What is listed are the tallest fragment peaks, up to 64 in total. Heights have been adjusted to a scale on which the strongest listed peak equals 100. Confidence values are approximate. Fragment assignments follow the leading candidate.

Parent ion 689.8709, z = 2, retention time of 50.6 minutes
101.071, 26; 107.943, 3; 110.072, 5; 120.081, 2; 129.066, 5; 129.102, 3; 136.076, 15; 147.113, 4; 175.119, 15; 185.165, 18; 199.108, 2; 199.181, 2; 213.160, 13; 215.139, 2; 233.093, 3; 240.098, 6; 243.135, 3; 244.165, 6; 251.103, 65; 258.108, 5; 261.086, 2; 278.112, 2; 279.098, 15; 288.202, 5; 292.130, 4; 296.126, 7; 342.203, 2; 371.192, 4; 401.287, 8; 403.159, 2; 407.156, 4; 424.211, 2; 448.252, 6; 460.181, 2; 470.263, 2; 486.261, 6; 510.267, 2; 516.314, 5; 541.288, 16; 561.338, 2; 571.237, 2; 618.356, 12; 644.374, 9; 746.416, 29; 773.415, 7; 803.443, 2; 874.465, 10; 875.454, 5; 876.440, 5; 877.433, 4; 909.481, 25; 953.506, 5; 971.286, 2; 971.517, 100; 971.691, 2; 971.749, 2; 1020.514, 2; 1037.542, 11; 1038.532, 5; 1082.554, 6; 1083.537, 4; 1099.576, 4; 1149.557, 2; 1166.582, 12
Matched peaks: no assignments
Proposed sequence: none found

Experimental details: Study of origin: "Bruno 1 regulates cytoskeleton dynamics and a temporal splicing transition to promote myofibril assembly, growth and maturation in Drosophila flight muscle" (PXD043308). The sample was prepared from Drosophila melanogaster. Sample conditions: material: flight muscle. Protease for the digest: trypsin. Spectra from Q Exactive HF, fragmentation method HCD.